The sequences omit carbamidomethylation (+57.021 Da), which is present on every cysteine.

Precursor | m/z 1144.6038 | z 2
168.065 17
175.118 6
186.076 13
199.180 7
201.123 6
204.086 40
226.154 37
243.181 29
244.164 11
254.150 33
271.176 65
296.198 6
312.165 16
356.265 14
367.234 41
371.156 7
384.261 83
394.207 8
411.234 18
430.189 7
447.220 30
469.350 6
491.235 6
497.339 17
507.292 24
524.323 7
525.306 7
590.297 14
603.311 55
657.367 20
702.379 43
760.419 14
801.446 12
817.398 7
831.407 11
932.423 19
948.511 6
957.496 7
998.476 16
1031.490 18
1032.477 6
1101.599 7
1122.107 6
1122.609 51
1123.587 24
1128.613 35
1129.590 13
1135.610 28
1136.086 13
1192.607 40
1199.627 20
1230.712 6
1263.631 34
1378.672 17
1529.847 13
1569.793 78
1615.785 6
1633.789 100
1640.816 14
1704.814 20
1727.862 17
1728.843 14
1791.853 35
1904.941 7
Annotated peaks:
y4	447.220
y6 +GV	603.311
y7 +V	702.379
y8 +V	801.446
y9 +F	948.511
y11 +PM[Oxidation]	1192.607
y12 +A	1263.631
y13 +D	1378.672
y16 +PSA	1633.789
y16(2+)	817.398
y17 +A	1704.814
y18 +S	1791.853
y19 +I	1904.941
b2 +K[Carbamyl]V	271.176
b3 +I	384.261
b4 +I	497.339
y4-NH3	430.189
y16-H2O	1615.785
y17-CH4SO	1640.816
y18-CH4SO	1727.862
b2-NH3	254.150
b3-NH3	367.234
b15-NH3	1569.793
a2	243.181
a3	356.265
a4	469.350
precursor-H2O(2+)	1135.610
precursor-NH3(2+)	1136.086
internal-IS	201.123
internal-PSAD	371.156
internal-PM[Oxidation]FV	491.235
internal-PM[Oxidation]FVV	590.297
Peptide: K[Carbamyl]VIISAPSADAPM[Oxidation]FVVGVNEGK, 90%
Elemental formula: C101H166N26O32S
Theoretical neutral mass: 2287.1882 Da
Intensity explained: 63%
Bonds covered: 13 of 21
Protein match: Glyceraldehyde-3-phosphate dehydrogenase (DPMN_123012, A0A9D4GTI0)
Protein positions: 118-139
Neutral mass: 2287.193 Da
Residues whose order the peaks leave open: K1-V2, P7-A9, P12-M13, G17-V18, N19-K22

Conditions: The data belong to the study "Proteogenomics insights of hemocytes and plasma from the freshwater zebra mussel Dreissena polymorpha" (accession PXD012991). This sample is of Dreissena polymorpha origin. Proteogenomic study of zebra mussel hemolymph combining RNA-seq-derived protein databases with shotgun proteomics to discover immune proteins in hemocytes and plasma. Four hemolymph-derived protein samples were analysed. Digestion protease: trypsin. Spectrometer: Q Exactive.